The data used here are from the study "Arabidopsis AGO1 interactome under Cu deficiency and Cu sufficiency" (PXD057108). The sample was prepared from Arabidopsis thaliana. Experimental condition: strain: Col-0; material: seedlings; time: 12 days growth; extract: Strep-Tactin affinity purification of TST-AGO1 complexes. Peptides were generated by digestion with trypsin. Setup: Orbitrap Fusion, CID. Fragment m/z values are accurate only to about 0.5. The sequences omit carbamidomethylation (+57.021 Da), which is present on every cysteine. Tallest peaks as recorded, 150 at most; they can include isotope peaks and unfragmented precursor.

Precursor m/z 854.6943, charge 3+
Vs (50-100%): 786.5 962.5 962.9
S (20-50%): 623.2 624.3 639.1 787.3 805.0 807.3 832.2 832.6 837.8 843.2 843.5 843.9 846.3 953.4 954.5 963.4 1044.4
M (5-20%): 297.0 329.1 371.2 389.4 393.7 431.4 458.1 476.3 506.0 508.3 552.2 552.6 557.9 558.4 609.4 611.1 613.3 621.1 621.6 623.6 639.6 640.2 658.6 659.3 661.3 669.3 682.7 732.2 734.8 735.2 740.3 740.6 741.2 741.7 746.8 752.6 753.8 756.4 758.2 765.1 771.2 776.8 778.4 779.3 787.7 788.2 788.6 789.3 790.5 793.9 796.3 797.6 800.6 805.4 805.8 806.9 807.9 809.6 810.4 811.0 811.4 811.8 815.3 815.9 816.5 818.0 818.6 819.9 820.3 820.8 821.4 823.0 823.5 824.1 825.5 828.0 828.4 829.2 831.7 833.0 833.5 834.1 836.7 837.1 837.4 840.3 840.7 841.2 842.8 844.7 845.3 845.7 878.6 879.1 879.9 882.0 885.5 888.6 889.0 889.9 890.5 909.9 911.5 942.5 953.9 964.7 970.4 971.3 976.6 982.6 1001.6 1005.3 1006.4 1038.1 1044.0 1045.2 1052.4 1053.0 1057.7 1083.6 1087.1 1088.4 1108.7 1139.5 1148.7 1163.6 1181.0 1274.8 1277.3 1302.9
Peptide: SDSGEYPAFEDSYGDGVYAYQGGK - 0.99
Modifications: none | Molecular formula: C113H152N26O43 | Calculated mass: 2561.0507 Da | Share of listed intensity explained: 26% | Backbone bonds with an ion: 12 of 23 | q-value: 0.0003 | Observed mass: 2561.061 Da | Order taken from the database: S1-G4, P7-A8, S12-D15, Y20-K24
What each peak is: 552.2: y5+, 623.2: y6+, 786.5: y7+, 885.5: y8+, 942.5: y9+, 682.7: y13++, 740.3: y14++, 805.0: y15++, 878.6: y16++, 962.5: y18++, 1044.0: y19++, 1108.7: y20++, 476.3: b5+, 807.3: b8+, 954.5: b9+, 811.0: b15++, 889.0: b17++, 970.4: b18++, 329.1: b4-H2O+, 458.1: b5-H2O+, 639.1: b6+ or y12++, 787.3: y7+ iso1